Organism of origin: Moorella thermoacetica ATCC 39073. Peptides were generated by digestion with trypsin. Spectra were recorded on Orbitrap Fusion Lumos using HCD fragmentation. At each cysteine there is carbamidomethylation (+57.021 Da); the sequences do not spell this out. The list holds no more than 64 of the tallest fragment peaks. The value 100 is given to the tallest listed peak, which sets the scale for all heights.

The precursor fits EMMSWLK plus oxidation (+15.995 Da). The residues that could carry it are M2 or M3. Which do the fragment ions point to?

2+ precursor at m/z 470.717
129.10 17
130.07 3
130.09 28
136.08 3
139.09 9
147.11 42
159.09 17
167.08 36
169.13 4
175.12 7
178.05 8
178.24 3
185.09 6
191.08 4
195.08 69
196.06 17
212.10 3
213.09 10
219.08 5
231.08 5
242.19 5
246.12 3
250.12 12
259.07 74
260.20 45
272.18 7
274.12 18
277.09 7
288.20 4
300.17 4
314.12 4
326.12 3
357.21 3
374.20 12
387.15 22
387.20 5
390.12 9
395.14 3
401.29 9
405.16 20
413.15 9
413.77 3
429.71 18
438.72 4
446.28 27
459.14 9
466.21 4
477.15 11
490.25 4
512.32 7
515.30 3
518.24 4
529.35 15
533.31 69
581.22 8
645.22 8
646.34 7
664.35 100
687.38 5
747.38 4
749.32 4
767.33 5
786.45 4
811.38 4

The modification is placed on M2, which gives EM(+15.99)MSWLK. Judged by b2+ at 277.09 and y5+ at 664.35, the fit is to M2 and not to M3.

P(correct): 0.99
Marked peaks:
y1-H2O+ 129.10
y1-NH3+ 130.09
y1+ 147.11
imm. W 159.09
MS-CO internal 191.08
b2-CH4SO+ 213.09
MS internal 219.08
y2-H2O+ 242.19
SW-CO internal 246.12
b2-H2O+ 259.07
y2+ 260.20
WL-CO internal 272.18
SW internal 274.12
b2+ 277.09
WL internal 300.17
MSW-H2O internal 387.15
SWL internal 387.20
b3-H2O+ 390.12
MSW internal 405.16
parent-CH4SO++ 438.72
y3+ 446.28
b4-H2O+ 477.15
y4-H2O+ 515.30
MSWL internal 518.24
y4+ 533.31
y5-H2O+ 646.34
y5+ 664.35
y6-CH4SO+ 747.38
y6+ 811.38
Likely also present: NVHDVDSLQLIR (3+), giving y1+ 175.12, y2+ 288.20, y3+ 401.29, b4+ 466.21, y4+ 529.35, b7+ 767.33